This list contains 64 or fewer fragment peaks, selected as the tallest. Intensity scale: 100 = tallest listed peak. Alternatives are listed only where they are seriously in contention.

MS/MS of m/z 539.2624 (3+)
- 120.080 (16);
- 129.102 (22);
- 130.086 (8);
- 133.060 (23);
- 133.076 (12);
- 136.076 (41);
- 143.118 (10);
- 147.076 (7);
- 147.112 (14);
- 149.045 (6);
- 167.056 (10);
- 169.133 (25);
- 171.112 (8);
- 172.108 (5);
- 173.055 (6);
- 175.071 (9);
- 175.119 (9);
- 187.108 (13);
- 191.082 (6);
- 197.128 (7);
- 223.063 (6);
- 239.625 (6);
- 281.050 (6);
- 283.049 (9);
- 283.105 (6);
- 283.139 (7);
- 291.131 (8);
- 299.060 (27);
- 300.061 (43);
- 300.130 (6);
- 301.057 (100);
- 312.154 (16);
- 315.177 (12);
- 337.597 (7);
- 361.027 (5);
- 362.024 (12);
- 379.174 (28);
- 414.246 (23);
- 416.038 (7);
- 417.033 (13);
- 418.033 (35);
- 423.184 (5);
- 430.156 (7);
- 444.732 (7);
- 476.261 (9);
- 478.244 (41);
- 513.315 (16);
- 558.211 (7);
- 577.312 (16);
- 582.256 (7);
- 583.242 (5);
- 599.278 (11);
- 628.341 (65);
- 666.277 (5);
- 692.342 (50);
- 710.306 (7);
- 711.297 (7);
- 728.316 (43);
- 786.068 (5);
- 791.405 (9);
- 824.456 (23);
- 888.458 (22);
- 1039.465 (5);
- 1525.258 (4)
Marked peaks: 175.119: y_1, 379.174: y_3, 478.244: y_4, 239.625: y_4++, 577.312: y_5, 692.342: y_6, 791.405: y_7, 888.458: y_8, 444.732: y_8++, 171.112: b_2, 599.278: b_6, 728.316: b_7, 1039.465: b_10, 315.177: y_3-CH4SO, 414.246: y_4-CH4SO, 513.315: y_5-CH4SO, 628.341: y_6-CH4SO, 824.456: y_8-CH4SO, 582.256: b_6-NH3, 710.306: b_7-H2O, 711.297: b_7-NH3, 143.118: a_2, 300.130: int(QGN), 312.154: int(PVD), 430.156: int(GNEE)
First choice: VAQGNEEPVDVVGM(ox)R
Match confidence: 0.99
Modifications: oxidation on M14 | Calculated mass: 1614.7672 Da | Precursor error: -1.1 ppm | Intensity explained: 45% | Backbone bonds with an ion: 9 of 14 | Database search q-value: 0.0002 | Observed mass: 1614.765 Da | Residues the ladder does not order: V1-A2, Q3-E6, G13-M14

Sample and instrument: Species sampled: Flavobacterium johnsoniae. Recorded for this sample: strain: CJ1827 (streptomycin-resistant derivative of ATCC 17061); material: cell lysate; medium: Casitone Yeast Extract (CYE); extract: anti-GFP co-immunoprecipitation after DSSO cross-linking. The enzyme used for digestion was trypsin. Analysis was carried out on Q Exactive Plus. Peaks come from MaxQuant's processed lists, in which most multiply charged fragments are given as 1+.